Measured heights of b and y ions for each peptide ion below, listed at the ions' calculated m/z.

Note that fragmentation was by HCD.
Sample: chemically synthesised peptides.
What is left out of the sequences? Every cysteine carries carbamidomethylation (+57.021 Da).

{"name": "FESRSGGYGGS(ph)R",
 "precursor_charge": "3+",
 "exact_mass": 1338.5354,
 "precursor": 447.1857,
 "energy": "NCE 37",
 "peak_mz": [175.119, 277.118, 456.160, 664.305, 721.326, 884.390],
 "abundance": [100, 19, 9, 12, 87, 10],
 "ion": ["y1", "b2", "y4", "b6", "b7", "b8"]}

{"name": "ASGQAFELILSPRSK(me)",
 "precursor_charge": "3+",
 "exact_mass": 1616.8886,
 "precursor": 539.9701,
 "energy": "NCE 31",
 "peak_mz": [159.076, 251.161, 294.677, 344.156, 351.219, 407.761, 415.194, 464.303, 501.314, 528.824, 562.262, 588.346, 602.358, 637.877, 691.305, 701.430, 701.906, 730.417, 773.933, 804.389, 814.515, 917.473, 927.599, 1056.641, 1203.710, 1274.747],
 "abundance": [29, 2, 5, 7, 6, 6, 3, 11, 34, 12, 1, 76, 28, 52, 5, 100, 9, 46, 24, 7, 42, 2, 25, 17, 7, 4],
 "ion": ["b2", "y4(2+)", "y5(2+)", "b4", "y6(2+)", "y7(2+)", "b5", "y8(2+)", "y4", "y9(2+)", "b6", "y5", "y10(2+)", "y11(2+)", "b7", "y6", "y12(2+)", "y13(2+)", "y14(2+)", "b8", "y7", "b9", "y8", "y9", "y10", "y11"]}

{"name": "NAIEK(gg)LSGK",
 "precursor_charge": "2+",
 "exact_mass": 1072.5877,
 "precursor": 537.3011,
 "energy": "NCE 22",
 "peak_mz": [147.113, 186.087, 204.134, 291.166, 299.171, 388.219, 404.250, 428.214, 444.761, 480.280, 646.388, 670.352, 775.431, 783.436, 870.468, 888.515, 927.489, 959.552],
 "abundance": [4, 51, 14, 19, 45, 1, 11, 8, 37, 32, 22, 6, 100, 12, 12, 80, 3, 4],
 "ion": ["y1", "b2", "y2", "y3", "b3", "y6(2+)", "y4", "b4", "y7(2+)", "y8(2+)", "y5", "b5", "y6", "b6", "b7", "y7", "b8", "y8"]}

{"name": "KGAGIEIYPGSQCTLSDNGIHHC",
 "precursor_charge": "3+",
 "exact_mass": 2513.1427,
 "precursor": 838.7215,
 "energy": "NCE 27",
 "peak_mz": [179.048, 316.107, 369.161, 427.266, 453.166, 470.191, 526.733, 537.285, 556.309, 577.256, 601.314, 623.272, 657.272, 669.393, 681.330, 721.301, 731.853, 737.315, 764.817, 788.395, 793.328, 832.456, 841.854, 852.342, 923.386, 939.374, 946.446, 979.928, 986.531, 1052.458, 1073.563, 1153.505, 1168.558, 1201.621, 1313.536, 1361.652, 1682.701],
 "abundance": [19, 17, 7, 14, 24, 12, 10, 5, 10, 12, 7, 10, 12, 38, 14, 2, 5, 14, 5, 5, 2, 100, 62, 21, 21, 76, 5, 5, 14, 33, 19, 29, 5, 19, 17, 7, 5],
 "ion": ["y1", "y2", "y6(2+)", "b5", "y3", "y8(2+)", "y9(2+)", "b11(2+)", "b6", "y10(2+)", "b12(2+)", "y5", "y11(2+)", "b7", "b13(2+)", "y12(2+)", "b14(2+)", "y6", "y13(2+)", "b15(2+)", "y14(2+)", "b8", "y15(2+)", "y7", "y16(2+)", "y8", "b18(2+)", "y17(2+)", "b10", "y9", "b11", "y10", "b22(2+)", "b12", "y11", "b13", "y15"]}

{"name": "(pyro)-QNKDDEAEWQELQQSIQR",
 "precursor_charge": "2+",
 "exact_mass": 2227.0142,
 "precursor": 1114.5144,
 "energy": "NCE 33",
 "peak_mz": [175.119, 226.082, 303.178, 354.177, 416.262, 469.204, 503.294, 584.231, 631.352, 713.274, 759.411, 784.311, 872.495, 913.353, 1001.537, 1001.977, 1099.433, 1129.596, 1227.491, 1315.675, 1356.534, 1444.718, 1469.618, 1515.755, 1597.677, 1644.798, 1725.735, 1759.825, 1874.852],
 "abundance": [52, 5, 45, 17, 25, 83, 70, 87, 61, 29, 79, 20, 69, 23, 79, 2, 10, 83, 7, 100, 7, 52, 3, 40, 2, 13, 1, 10, 6],
 "ion": ["y1", "b2", "y2", "b3", "y3", "b4", "y4", "b5", "y5", "b6", "y6", "b7", "y7", "b8", "y8", "y16(2+)", "b9", "y9", "b10", "y10", "b11", "y11", "b12", "y12", "b13", "y13", "b14", "y14", "y15"]}

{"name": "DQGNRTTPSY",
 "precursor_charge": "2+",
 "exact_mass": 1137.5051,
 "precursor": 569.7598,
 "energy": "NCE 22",
 "peak_mz": [182.081, 244.093, 269.113, 366.166, 435.707, 467.214, 479.223, 512.246, 568.261, 571.258, 672.306, 773.354, 895.427, 957.438],
 "abundance": [49, 21, 6, 100, 7, 7, 28, 3, 7, 30, 5, 81, 28, 12],
 "ion": ["y1", "b2", "y2", "y3", "b8(2+)", "y4", "b9(2+)", "y9(2+)", "y5", "b5", "b6", "b7", "y8", "b9"]}

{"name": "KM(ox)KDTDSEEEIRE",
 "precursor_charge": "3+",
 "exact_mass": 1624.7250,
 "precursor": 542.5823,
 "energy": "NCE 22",
 "peak_mz": [304.162, 368.171, 411.687, 417.246, 446.206, 476.208, 540.729, 546.288, 605.251, 675.331, 749.322, 804.373, 891.405],
 "abundance": [27, 100, 9, 36, 18, 82, 36, 36, 36, 45, 27, 18, 18],
 "ion": ["y2", "b6(2+)", "b7(2+)", "y3", "y7(2+)", "b8(2+)", "b9(2+)", "y4", "b10(2+)", "y5", "y12(2+)", "y6", "y7"]}

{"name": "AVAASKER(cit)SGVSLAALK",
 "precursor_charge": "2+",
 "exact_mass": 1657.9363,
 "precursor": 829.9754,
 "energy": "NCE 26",
 "peak_mz": [147.113, 171.113, 242.150, 260.197, 313.187, 331.234, 400.219, 402.271, 515.355, 528.314, 529.285, 572.801, 602.387, 630.370, 657.357, 664.862, 673.886, 700.381, 701.456, 709.404, 744.923, 756.923, 758.477, 794.457, 814.442, 845.509, 901.474, 1002.594, 1057.564, 1131.637, 1144.596, 1259.732, 1328.717, 1346.764, 1399.754, 1417.801, 1512.838],
 "abundance": [27, 14, 33, 36, 29, 43, 31, 29, 11, 20, 4, 9, 38, 22, 43, 38, 35, 30, 6, 46, 93, 13, 30, 4, 25, 100, 12, 29, 17, 57, 5, 13, 6, 20, 10, 4, 10],
 "ion": ["y1", "b2", "b3", "y2", "b4", "y3", "b5", "y4", "y5", "b6", "b11(2+)", "b12(2+)", "y6", "y12(2+)", "b7", "b14(2+)", "y13(2+)", "b15(2+)", "y7", "y14(2+)", "y15(2+)", "b16(2+)", "y8", "y16(2+)", "b8", "y9", "b9", "y10", "b11", "y11", "b12", "y12", "b14", "y13", "b15", "y14", "b16"]}

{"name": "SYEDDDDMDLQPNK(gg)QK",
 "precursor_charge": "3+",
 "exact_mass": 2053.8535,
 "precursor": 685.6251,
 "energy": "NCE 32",
 "peak_mz": [147.113, 251.103, 275.171, 364.706, 380.145, 495.172, 517.309, 610.199, 631.352, 725.226, 728.405, 840.253, 856.464, 969.548, 1084.575, 1086.320, 1215.615, 1330.642],
 "abundance": [5, 16, 2, 12, 3, 2, 8, 3, 9, 2, 100, 6, 5, 7, 9, 7, 2, 2],
 "ion": ["y1", "b2", "y2", "y5(2+)", "b3", "b4", "y3", "b5", "y4", "b6", "y5", "b7", "y6", "y7", "y8", "b9", "y9", "y10"]}

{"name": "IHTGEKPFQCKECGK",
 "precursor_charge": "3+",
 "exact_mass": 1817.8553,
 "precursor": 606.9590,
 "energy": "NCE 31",
 "peak_mz": [147.113, 204.134, 251.150, 352.198, 364.165, 391.170, 493.208, 528.734, 538.262, 577.260, 621.302, 641.308, 705.829, 734.340, 781.333, 784.863, 836.882, 853.393, 909.392, 1056.460, 1153.513],
 "abundance": [4, 4, 55, 7, 9, 2, 4, 1, 2, 10, 3, 8, 2, 21, 8, 100, 2, 3, 4, 3, 22],
 "ion": ["y1", "y2", "b2", "b3", "y3", "y6(2+)", "y4", "y8(2+)", "b5", "y9(2+)", "y5", "y10(2+)", "y11(2+)", "y12(2+)", "y6", "y13(2+)", "b14(2+)", "y14(2+)", "y7", "y8", "y9"]}

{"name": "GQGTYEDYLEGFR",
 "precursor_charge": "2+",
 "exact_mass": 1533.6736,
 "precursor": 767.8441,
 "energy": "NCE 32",
 "peak_mz": [175.119, 186.087, 243.109, 322.187, 344.156, 379.209, 507.220, 508.251, 596.269, 621.336, 784.399, 899.426, 1028.468, 1191.532, 1292.579, 1349.601],
 "abundance": [30, 100, 30, 9, 12, 88, 2, 52, 1, 44, 71, 78, 80, 69, 17, 69],
 "ion": ["y1", "b2", "b3", "y2", "b4", "y3", "b5", "y4", "y9(2+)", "y5", "y6", "y7", "y8", "y9", "y10", "y11"]}